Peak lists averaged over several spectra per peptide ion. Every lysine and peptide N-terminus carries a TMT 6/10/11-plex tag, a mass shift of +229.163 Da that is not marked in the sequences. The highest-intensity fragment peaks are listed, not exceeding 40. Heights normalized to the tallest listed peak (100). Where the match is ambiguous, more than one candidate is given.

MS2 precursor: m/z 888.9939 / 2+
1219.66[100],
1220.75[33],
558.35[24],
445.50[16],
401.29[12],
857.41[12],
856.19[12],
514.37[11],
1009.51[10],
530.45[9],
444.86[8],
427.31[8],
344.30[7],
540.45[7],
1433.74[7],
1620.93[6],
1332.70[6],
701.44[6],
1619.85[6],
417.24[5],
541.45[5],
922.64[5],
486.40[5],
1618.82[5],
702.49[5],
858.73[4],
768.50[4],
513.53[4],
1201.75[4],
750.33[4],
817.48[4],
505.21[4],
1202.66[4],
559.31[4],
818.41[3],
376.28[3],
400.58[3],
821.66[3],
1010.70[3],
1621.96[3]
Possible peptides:
#1 NTIPLSTAAAANFTR (secure, 99%)
Elemental formula: C75[13C]4H130N21[15N]O24 | Monoisotopic mass: 1775.9733 Da | Explained intensity: 60% | Bond coverage: 4 of 14
Annotated peaks: 1219.66 -> y12, 1220.75 -> y12 M+1, 558.35 -> b3, 1009.51 -> y10, 530.45 -> a3, 427.31 -> b2-H2O, 344.30 -> b1, 540.45 -> b3-H2O, 1433.74 -> y14, 1332.70 -> y13, 417.24 -> a2, 768.50 -> b5, 1201.75 -> y12-H2O, 505.21 -> y10++, 559.31 -> b3 M+1

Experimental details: The sample comes from Zea mays. The spectra were recorded with CID fragmentation. Fragment m/z values are accurate only to about 0.5.